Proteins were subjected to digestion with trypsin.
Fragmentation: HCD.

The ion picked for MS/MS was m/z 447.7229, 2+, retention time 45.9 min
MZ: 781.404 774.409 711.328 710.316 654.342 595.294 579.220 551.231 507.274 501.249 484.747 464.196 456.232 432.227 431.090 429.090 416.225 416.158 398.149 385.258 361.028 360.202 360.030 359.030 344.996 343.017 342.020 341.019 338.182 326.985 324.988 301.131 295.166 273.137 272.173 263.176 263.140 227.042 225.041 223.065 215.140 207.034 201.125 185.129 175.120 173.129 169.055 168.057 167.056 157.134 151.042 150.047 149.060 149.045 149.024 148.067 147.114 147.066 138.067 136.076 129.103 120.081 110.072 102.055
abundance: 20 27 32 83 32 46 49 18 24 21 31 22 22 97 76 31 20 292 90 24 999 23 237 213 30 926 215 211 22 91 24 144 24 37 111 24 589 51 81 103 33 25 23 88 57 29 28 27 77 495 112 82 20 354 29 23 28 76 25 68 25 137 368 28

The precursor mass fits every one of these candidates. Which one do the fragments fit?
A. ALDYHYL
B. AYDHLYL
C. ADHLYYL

The answer is A. Matching b and y ions: 5 for A, 1 for B and 1 for C.

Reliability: 0.95
Marked peaks: 110.07 is imm H; 136.08 is imm Y; 157.13 is a2; 185.13 is b2; 295.17 is y2; 432.23 is y3; 595.29 is y4; 710.32 is y5